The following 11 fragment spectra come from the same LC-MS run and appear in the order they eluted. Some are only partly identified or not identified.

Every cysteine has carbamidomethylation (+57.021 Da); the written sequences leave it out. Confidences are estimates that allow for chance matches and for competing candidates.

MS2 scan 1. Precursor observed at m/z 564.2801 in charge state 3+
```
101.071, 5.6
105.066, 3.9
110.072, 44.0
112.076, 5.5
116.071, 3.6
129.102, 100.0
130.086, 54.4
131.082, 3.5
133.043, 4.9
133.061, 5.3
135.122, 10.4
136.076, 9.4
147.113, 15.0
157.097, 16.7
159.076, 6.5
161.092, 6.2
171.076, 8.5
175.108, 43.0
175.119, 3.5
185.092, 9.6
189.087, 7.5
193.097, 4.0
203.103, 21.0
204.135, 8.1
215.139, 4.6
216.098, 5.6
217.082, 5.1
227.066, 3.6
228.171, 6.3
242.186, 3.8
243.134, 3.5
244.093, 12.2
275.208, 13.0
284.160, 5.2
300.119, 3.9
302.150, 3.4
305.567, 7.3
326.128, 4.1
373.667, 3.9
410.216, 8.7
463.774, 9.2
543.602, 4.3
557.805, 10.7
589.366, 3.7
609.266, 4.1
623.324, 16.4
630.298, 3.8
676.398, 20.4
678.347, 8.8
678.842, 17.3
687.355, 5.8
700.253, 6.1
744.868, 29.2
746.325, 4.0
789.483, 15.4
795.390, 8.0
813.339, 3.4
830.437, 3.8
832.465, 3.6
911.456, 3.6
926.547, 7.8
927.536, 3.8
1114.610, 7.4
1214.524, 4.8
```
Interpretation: TTDQMGMHISSQVKK (99%)
Monoisotopic mass: 1689.8178 Da; Share of listed intensity explained: 73%; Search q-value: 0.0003; Source protein: Titin (Ttn, A2ASS6); Location: 780-794; Neutral mass: 1689.818 Da; Residues the ladder does not order: G6-M7, S11-V13
Marked peaks: {"129.102": "y1-18", "130.086": "y1-17", "110.072": "immonium H", "175.108": "a2", "744.868": "y13(2+)", "203.103": "b2", "676.398": "y6", "678.842": "y12-17(2+)", "623.324": "y11(2+)", "789.483": "y7", "147.113": "y1", "275.208": "y2", "244.093": "int. DQ", "557.805": "y10(2+)", "185.092": "b2-18", "463.774": "y8(2+)", "678.347": "y12-18(2+)", "795.390": "y14(2+)", "926.547": "y8", "189.087": "int. TD-28", "1114.610": "y10", "228.171": "int. VK", "687.355": "y12(2+)", "216.098": "int. SQ", "101.071": "immonium Q", "217.082": "int. TD", "326.128": "int. GMH", "300.119": "b3-18", "589.366": "y5"}

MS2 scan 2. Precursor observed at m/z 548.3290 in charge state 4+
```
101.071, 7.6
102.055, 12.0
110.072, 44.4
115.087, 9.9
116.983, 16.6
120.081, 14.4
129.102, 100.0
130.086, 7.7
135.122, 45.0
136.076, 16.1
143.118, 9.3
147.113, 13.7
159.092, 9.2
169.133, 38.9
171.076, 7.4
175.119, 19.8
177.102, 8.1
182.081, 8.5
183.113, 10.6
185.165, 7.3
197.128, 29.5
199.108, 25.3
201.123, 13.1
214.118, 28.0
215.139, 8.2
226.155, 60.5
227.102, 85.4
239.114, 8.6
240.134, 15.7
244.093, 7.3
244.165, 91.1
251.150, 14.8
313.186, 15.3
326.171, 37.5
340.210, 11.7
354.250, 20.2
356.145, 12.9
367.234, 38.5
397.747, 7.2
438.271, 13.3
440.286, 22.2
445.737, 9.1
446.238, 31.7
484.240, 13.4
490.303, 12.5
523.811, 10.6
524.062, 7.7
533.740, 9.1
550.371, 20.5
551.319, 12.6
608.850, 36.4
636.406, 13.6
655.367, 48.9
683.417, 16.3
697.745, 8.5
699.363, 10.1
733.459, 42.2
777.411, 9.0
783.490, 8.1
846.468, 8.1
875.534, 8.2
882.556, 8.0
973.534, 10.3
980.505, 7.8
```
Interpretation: VPEVPKKPVPEEKPPVPVPK (99%)
Monoisotopic mass: 2189.2824 Da; Share of listed intensity explained: 50%; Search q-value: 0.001; Source protein: Titin (Ttn, A2ASS6); Location: 10908-10927; Neutral mass: 2189.287 Da; Residues the ladder does not order: V4-P8, P10-K13, P17-V18
Marked peaks: {"129.102": "y1-18", "244.165": "y2", "226.155": "y2-18", "733.459": "y7", "169.133": "a2", "367.234": "y7(2+)", "326.171": "b3", "608.850": "y11(2+)", "197.128": "b2", "440.286": "y4", "550.371": "int. PKKPV", "354.250": "int. PKK", "147.113": "y1", "636.406": "y6", "484.240": "int. PEEK", "438.271": "b8(2+)", "356.145": "int. PEE", "551.319": "b15(3+)", "490.303": "int. PPVPV", "102.055": "immonium E", "697.745": "y19(3+)", "875.534": "b8", "130.086": "y1-17"}

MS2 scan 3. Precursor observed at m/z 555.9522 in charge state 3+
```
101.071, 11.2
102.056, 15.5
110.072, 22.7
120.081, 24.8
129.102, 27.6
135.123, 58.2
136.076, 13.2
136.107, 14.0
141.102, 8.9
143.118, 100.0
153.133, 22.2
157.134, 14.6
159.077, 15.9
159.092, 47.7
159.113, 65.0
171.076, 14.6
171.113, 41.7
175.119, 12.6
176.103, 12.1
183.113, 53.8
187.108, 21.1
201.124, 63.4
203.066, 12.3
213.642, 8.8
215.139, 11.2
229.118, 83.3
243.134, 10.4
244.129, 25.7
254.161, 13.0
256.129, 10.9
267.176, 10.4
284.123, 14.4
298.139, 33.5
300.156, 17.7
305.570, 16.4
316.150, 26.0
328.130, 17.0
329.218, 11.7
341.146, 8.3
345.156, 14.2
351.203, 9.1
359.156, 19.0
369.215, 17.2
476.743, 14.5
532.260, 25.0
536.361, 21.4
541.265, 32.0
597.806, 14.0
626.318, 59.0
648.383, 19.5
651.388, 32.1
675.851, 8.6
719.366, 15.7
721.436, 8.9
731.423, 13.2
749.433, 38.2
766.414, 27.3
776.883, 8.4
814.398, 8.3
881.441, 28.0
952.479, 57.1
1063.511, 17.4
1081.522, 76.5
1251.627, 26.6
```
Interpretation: no confident match
Neutral mass: 1664.835 Da

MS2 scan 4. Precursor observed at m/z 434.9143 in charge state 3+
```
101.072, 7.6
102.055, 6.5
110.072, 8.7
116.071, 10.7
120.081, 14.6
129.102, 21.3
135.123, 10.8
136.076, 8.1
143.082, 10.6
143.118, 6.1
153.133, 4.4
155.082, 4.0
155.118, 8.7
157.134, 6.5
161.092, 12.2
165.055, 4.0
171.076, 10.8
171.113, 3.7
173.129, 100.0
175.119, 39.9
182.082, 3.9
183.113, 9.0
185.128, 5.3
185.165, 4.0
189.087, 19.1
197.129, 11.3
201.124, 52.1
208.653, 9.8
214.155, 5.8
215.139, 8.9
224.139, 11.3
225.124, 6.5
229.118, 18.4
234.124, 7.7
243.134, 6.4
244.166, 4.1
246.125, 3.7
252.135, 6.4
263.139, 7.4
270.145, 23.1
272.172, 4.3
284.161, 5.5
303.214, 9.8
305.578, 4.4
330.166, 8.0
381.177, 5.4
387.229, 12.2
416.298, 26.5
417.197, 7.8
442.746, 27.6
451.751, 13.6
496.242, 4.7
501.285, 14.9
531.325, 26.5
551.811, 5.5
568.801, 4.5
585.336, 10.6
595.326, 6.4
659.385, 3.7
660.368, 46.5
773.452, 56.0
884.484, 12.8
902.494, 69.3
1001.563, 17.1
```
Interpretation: ISTVELEDLKR (99%)
Monoisotopic mass: 1301.7191 Da; Share of listed intensity explained: 72%; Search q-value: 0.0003; Source protein: Asporin (Aspn, Q99MQ4); Location: 246-256; Neutral mass: 1301.721 Da; Residues the ladder does not order: none
Marked peaks: {"173.129": "a2", "902.494": "y7", "773.452": "y6", "201.124": "b2", "660.368": "y5", "175.119": "y1", "442.746": "y7-18(2+)", "416.298": "y3", "531.325": "y4", "189.087": "int. ST", "229.118": "int. VE", "1001.563": "y8", "501.285": "y8(2+)", "451.751": "y7(2+)", "884.484": "y7-18", "161.092": "int. ST-28", "387.229": "y6(2+)", "171.076": "int. ST-18", "303.214": "y2", "208.653": "y3(2+)", "183.113": "b2-18", "215.139": "int. EL-28", "330.166": "int. TVE", "417.197": "int. STVE", "102.055": "immonium E", "225.124": "int. EL-18", "595.326": "y10(2+)", "243.134": "int. EL", "284.161": "b3-18", "551.811": "y9(2+)"}

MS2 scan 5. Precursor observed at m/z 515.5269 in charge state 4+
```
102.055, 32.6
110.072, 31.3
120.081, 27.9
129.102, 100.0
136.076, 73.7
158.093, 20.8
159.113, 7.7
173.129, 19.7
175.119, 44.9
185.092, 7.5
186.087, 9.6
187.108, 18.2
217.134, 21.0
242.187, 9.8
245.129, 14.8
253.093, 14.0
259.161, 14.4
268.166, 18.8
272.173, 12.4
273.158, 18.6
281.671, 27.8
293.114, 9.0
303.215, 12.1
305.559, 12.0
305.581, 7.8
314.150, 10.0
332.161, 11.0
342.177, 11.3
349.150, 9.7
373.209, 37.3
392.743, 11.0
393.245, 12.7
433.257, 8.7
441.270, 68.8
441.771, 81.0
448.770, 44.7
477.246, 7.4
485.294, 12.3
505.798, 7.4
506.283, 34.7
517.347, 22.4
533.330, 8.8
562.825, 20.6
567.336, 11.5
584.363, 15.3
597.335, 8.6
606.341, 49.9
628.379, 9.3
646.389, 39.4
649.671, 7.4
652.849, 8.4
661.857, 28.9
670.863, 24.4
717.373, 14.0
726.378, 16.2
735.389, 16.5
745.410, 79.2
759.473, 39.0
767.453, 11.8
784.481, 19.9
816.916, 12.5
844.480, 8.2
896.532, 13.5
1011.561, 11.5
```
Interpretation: IKNAYEESLDHLETLKR (99%)
Monoisotopic mass: 2058.0746 Da; Share of listed intensity explained: 46%; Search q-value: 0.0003; Source protein: Myosin-1 (Myh1, Q5SX40); Location: 1491-1507; Neutral mass: 2058.078 Da; Residues the ladder does not order: I1-K2, N3-A4, T14-L15
Marked peaks: {"136.076": "immonium Y", "606.341": "y10(2+)", "175.119": "y1", "448.770": "y7(2+)", "646.389": "y5", "759.473": "y6", "506.283": "y8(2+)", "102.055": "immonium E", "110.072": "immonium H", "661.857": "y11-18(2+)", "670.863": "y11(2+)", "517.347": "y4", "158.093": "y1-17", "562.825": "y9(2+)", "735.389": "y12(2+)", "726.378": "y12-18(2+)", "253.093": "int. DH", "896.532": "y7", "816.916": "y13(2+)", "303.215": "y2", "1011.561": "y8", "242.187": "b2", "349.150": "int. NAY", "186.087": "int. NA", "628.379": "y5-18", "293.114": "int. YE", "597.335": "y10-18(2+)", "477.246": "int. KNAY"}

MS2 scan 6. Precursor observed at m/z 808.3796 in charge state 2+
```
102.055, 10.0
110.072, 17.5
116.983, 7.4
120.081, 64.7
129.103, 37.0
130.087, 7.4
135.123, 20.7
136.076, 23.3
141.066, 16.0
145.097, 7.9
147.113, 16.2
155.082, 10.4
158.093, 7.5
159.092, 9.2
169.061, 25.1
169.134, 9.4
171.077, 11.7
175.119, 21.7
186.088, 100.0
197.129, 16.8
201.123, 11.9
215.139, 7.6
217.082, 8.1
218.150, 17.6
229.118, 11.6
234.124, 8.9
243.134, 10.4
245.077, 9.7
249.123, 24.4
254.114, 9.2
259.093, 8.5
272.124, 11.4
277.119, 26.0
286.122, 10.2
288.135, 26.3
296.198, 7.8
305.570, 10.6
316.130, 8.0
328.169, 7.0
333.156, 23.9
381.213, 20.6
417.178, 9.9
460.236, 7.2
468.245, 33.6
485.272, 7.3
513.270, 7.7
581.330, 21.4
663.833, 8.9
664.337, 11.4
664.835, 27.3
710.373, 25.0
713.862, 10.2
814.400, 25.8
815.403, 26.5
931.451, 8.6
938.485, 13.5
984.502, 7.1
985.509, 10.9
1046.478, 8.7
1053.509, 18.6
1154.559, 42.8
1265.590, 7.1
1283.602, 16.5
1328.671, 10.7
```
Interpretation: not identified
Neutral mass: 1614.745 Da

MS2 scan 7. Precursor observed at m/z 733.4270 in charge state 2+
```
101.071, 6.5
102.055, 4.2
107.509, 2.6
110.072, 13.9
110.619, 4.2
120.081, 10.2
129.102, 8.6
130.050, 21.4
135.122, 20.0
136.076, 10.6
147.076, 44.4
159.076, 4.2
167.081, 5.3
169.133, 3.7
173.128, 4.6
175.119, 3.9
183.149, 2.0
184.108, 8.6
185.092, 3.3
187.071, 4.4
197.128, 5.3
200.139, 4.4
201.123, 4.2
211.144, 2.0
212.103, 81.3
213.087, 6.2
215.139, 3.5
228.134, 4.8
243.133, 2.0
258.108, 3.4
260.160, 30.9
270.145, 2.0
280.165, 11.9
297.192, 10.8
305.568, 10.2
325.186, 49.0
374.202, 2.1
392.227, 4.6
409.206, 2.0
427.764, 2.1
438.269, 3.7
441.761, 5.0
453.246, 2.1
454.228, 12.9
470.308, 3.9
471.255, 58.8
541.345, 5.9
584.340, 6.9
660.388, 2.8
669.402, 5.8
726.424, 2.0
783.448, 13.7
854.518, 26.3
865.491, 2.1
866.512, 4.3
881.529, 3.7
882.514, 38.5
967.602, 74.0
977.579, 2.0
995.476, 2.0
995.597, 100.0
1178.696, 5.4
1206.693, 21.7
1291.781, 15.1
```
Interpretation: not identified
Neutral mass: 1464.839 Da

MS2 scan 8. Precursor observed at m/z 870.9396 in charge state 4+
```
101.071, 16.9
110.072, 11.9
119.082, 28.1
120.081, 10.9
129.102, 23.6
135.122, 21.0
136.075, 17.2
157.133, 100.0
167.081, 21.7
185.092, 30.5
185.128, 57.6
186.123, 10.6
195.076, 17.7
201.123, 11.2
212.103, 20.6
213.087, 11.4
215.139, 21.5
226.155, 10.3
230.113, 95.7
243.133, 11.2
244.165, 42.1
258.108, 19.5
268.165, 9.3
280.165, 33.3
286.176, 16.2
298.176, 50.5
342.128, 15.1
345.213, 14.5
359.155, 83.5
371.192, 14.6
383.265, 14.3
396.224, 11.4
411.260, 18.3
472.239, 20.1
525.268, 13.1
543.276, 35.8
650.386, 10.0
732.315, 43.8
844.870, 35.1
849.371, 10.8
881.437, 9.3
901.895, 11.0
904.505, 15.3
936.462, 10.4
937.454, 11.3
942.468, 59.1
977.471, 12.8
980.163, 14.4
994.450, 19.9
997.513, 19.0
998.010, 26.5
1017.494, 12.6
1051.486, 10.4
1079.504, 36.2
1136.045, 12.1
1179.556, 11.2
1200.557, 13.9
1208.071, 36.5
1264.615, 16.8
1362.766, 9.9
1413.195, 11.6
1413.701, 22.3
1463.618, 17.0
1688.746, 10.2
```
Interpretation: AITQELPSLLGSIGLGKNPGAPNCDKTGCGETPK (99%)
Monoisotopic mass: 3479.7389 Da; Share of listed intensity explained: 81%; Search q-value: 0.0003; Source protein: Sarcalumenin (Srl, Q7TQ48); Location: 433-466; Neutral mass: 3479.729 Da; Residues the ladder does not order: A1-I2, Q4-E5, P7-L9, G14-L15, G16-K17, P19-A21, P22-D25, T27-E31, P33-K34
Marked peaks: {"157.133": "a2", "230.113": "int. TQ", "359.155": "int. TQE", "942.468": "y28(3+)", "185.128": "b2", "298.176": "int. LPS", "732.315": "y13(2+)", "244.165": "y2", "1208.071": "y24(2+)", "1079.504": "y21(2+)", "543.276": "b5", "844.870": "y16(2+)", "280.165": "int. LPS-18", "185.092": "int. PS", "129.102": "y1-18", "1413.701": "y28(2+) iso1", "167.081": "int. PS-18", "215.139": "int. IT", "212.103": "int. NP", "472.239": "int. ITQE", "994.450": "y19(2+)", "258.108": "int. QE", "411.260": "int. LPSL", "1463.618": "y13", "101.071": "immonium Q", "1264.615": "y25(2+)", "286.176": "b3", "371.192": "int. QEL", "345.213": "y3", "980.163": "y29(3+)", "525.268": "b5-18", "977.471": "y9", "1136.045": "y22(2+)", "1413.195": "y28(2+)", "396.224": "b4-18", "1179.556": "y23(2+)", "243.133": "int. EL", "201.123": "int. SL", "901.895": "y17(2+)", "849.371": "y8", "186.123": "int. GK", "226.155": "y2-18", "1688.746": "y16", "1362.766": "b14-18", "268.165": "b3-18"}

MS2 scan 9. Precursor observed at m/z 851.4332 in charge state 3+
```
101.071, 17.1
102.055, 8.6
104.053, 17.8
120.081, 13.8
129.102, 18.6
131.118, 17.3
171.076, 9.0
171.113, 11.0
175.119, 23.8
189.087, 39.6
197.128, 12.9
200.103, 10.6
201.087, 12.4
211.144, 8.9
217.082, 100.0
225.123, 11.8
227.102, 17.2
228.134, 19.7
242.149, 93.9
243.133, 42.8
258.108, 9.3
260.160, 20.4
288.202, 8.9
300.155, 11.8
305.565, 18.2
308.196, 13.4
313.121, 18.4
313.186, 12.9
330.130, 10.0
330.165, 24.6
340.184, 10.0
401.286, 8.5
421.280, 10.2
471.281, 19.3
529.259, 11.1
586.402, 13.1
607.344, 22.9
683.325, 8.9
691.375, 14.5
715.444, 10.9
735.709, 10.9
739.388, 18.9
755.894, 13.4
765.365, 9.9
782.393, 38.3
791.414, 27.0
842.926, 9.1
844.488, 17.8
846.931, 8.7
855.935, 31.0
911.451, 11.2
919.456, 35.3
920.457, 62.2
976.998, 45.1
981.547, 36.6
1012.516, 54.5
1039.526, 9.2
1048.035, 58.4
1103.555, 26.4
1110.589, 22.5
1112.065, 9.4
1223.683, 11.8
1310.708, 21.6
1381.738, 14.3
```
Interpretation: SELQAALEEAEASLEHEEGKILR (99%)
Monoisotopic mass: 2551.2766 Da; Share of listed intensity explained: 69%; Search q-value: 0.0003; Source protein: Myosin-1 (Myh1, Q5SX40); Location: 1545-1567; Neutral mass: 2551.278 Da; Residues the ladder does not order: S1-E2, G19-K20
Marked peaks: {"217.082": "b2", "242.149": "int. LQ", "920.457": "y16(2+)", "1048.035": "y19(2+)", "1012.516": "y18(2+)", "976.998": "y17(2+)", "243.133": "int. EL", "189.087": "a2", "981.547": "y8", "855.935": "y15(2+)", "791.414": "y14(2+)", "1103.555": "y20-17(2+)", "330.165": "b3", "175.119": "y1", "1110.589": "y9", "1310.708": "y11", "844.488": "y7", "101.071": "immonium Q", "691.375": "y12(2+)", "1381.738": "y12", "755.894": "y13(2+)", "586.402": "y5", "313.186": "int. LQA", "201.087": "int. EA", "225.123": "int. EL-18", "1223.683": "y10", "911.451": "y16-18(2+)", "529.259": "b5", "715.444": "y6", "200.103": "int. QA", "330.130": "int. EEA", "1112.065": "y20(2+)", "1039.526": "y19-17(2+)", "288.202": "y2", "846.931": "y15-18(2+)", "102.055": "immonium E", "401.286": "y3"}

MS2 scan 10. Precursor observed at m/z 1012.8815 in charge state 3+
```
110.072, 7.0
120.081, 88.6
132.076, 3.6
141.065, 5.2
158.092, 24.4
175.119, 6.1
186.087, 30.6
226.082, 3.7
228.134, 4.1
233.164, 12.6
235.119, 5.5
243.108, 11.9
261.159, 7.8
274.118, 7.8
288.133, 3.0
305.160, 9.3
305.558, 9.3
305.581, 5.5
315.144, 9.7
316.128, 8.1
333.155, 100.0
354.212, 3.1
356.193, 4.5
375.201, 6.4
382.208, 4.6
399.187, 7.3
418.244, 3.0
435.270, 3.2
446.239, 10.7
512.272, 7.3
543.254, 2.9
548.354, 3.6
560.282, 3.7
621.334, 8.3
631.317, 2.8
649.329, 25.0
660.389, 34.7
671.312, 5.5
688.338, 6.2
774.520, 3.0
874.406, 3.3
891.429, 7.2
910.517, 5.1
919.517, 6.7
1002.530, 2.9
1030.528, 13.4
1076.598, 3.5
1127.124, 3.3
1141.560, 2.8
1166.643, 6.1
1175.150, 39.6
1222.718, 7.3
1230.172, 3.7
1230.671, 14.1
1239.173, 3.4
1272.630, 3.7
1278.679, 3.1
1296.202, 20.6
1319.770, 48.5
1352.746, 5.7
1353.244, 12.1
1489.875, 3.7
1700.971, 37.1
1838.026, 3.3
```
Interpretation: NAFINQPTAELHPNGLPPSYTIILLFR (99%)
Monoisotopic mass: 3035.6233 Da; Share of listed intensity explained: 88%; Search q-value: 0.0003; Source protein: Collagen alpha-1(XII) chain (Col12a1, Q60847); Location: 2560-2586; Neutral mass: 3035.623 Da; Residues the ladder does not order: N1-A2, P7-L11, P13-N14, G15-L16, P18-T21, L25-F26
Marked peaks: {"333.155": "b3", "120.081": "immonium F", "1319.770": "y11", "1175.150": "y21(2+)", "1700.971": "y15", "660.389": "y11(2+)", "186.087": "b2", "649.329": "int. PTAELH", "158.092": "a2", "1296.202": "y23(2+)", "1230.671": "y22-17(2+)", "233.164": "int. FI-28", "1353.244": "y24(2+) iso1", "243.108": "int. NQ", "446.239": "b4", "315.144": "b3-18", "305.160": "a3", "316.128": "b3-17", "261.159": "int. FI", "1222.718": "y10", "399.187": "int. PTAE", "512.272": "int. PTAEL", "110.072": "immonium H", "919.517": "y16(2+)", "375.201": "int. FIN", "688.338": "b6", "175.119": "y1", "1166.643": "y21-17(2+)", "1352.746": "y24(2+)", "671.312": "b6-17", "235.119": "int. HP", "910.517": "y16-18(2+)", "382.208": "int. PNGL", "356.193": "int. INQ", "228.134": "int. IN", "1489.875": "y13", "1230.172": "y22-18(2+)", "560.282": "b5", "548.354": "y4", "1239.173": "y22(2+)", "1838.026": "y16", "435.270": "y3", "774.520": "y6", "418.244": "y3-17", "543.254": "b5-17"}

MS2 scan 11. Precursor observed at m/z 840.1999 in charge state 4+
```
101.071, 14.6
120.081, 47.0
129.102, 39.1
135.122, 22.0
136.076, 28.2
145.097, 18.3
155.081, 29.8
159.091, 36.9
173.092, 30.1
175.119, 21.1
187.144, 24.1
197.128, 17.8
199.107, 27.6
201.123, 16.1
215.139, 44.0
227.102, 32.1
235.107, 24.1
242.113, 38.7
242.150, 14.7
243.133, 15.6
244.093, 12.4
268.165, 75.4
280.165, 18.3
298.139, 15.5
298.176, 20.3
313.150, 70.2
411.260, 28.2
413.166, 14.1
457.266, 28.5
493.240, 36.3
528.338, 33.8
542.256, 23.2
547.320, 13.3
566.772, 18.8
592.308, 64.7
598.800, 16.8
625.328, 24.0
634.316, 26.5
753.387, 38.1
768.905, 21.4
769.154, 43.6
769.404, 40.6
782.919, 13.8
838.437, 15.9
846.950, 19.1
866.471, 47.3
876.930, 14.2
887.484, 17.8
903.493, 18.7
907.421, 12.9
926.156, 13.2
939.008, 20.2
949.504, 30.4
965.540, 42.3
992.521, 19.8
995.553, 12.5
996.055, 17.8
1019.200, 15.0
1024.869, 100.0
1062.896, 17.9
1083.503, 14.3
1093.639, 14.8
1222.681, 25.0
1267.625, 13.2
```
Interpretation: ATLPEADGERQSILAIQNEVEKVIQSYSIR (99%)
Monoisotopic mass: 3356.7576 Da; Share of listed intensity explained: 49%; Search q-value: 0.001; Source protein: Alpha-actinin-2 (Actn2, Q9JI91); Location: 563-592; Neutral mass: 3356.770 Da; Residues the ladder does not order: A1-T2, A6-D7, G8-I13, N18-V20, S26-I29
Marked peaks: {"1024.869": "y27(3+)", "268.165": "b3-18", "866.471": "y7", "769.154": "y27(4+) iso1", "965.540": "y8", "769.404": "y27(4+) iso2", "753.387": "y6", "949.504": "y25(3+)", "173.092": "b2", "155.081": "b2-18", "136.076": "immonium Y", "1222.681": "y10", "625.328": "y5", "768.905": "y27(4+)", "175.119": "y1", "939.008": "y16(2+)", "992.521": "y26(3+)", "846.950": "y14(2+)", "903.493": "y15(2+)", "145.097": "a2", "887.484": "y23(3+)", "996.055": "y17(2+) iso1", "838.437": "y14-17(2+)", "298.139": "int. PEA", "1093.639": "y9", "101.071": "immonium Q", "413.166": "int. PEAD", "782.919": "y13(2+)", "547.320": "y9(2+)", "995.553": "y17(2+)", "244.093": "int. ADG"}

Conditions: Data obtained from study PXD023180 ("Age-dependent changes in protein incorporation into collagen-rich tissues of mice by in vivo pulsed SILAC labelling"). Organism of origin: Mus musculus. Sample conditions: treatment: pulsed SILAC heavy lysine diet. The protease here was trypsin. The spectra were recorded with HCD fragmentation.